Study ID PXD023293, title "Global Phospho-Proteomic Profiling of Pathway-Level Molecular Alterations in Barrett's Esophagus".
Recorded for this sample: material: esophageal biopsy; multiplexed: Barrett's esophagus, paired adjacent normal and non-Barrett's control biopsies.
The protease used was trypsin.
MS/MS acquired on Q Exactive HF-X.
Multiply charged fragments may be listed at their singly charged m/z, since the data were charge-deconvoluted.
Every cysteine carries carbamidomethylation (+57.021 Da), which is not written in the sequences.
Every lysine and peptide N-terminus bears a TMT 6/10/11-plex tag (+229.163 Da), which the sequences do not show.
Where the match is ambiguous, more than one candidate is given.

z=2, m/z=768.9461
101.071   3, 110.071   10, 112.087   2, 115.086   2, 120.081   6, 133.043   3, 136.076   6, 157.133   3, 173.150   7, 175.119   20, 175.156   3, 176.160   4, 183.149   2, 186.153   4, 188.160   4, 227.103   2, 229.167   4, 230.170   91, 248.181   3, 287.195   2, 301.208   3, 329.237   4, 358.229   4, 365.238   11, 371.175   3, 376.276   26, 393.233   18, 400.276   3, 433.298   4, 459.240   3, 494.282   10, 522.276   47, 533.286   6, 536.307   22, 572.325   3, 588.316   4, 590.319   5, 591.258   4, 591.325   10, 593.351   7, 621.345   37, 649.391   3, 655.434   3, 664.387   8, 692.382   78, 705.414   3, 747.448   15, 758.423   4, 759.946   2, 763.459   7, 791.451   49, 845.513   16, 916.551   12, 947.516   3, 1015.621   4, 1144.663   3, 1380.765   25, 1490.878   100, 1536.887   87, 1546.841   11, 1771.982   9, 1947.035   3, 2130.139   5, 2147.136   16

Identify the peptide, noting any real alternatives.
YEVAVPLCK
Assignment confidence: almost certain, 99%
Alternatives: -

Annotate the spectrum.
y1 at 376.276; y2 at 536.307; y3 at 649.391; y5 at 845.513; y6 at 916.551; y7 at 1015.621; y8 at 1144.663; b1 at 393.233; b2 at 522.276; b3 at 621.345; b4 at 692.382; b5 at 791.451; a1 at 365.238; a2 at 494.282; a3 at 593.351; a4 at 664.387; a5 at 763.459; precursor-H2O 2+ at 759.946; precursor at 1536.887; int PLC at 371.175; immonium C(cam) at 133.043; immonium Y at 136.076; intact tag at 230.170